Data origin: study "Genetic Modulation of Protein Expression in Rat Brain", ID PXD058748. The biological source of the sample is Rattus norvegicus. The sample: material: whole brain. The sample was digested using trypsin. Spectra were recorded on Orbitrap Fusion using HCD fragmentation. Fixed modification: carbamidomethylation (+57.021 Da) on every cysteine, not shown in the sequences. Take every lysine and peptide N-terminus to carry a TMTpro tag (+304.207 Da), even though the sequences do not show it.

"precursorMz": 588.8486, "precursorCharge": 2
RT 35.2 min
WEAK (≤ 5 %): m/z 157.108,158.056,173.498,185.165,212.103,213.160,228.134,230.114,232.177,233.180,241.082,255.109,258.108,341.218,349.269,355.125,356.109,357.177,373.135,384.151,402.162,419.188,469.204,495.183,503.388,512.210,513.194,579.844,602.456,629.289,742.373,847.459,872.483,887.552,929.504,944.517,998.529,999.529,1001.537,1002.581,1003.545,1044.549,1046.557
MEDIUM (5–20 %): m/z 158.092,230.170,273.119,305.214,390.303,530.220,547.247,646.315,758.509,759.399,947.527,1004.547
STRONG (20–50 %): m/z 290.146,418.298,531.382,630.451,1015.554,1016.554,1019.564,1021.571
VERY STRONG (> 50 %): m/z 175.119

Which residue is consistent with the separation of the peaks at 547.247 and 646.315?
The spacing comes out at 99.068. That corresponds to valine (V), residue mass 99.068.

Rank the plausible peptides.
1) ILVQEDR	99%

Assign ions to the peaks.
157.108 y1-H2O | 158.092 y1-NH3 | 175.119 y1 | 185.165 int(LV-CO) | 213.160 int(LV) | 228.134 int(VQ) | 230.114 int(QE-CO) | 258.108 int(QE) | 273.119 y2-NH3 | 290.146 y2 | 305.214 cleaved tag | 341.218 int(LVQ) | 355.125 int(QED-H2O) | 357.177 int(VQE) | 373.135 int(QED) | 390.303 a1 | 402.162 y3-NH3 | 418.298 b1 | 419.188 y3 | 503.388 a2 | 530.220 y4-NH3 | 531.382 b2 | 547.247 y4 | 579.844 precursor-H2O 2+ | 602.456 a3 | 629.289 y5-NH3 | 630.451 b3 | 646.315 y5 | 742.373 y6-NH3 | 758.509 b4 | 759.399 y6 | 887.552 b5 | 1002.581 b6

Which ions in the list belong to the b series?
b1, b2, b3, b4, b5 and b6.

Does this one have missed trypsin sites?
No, none.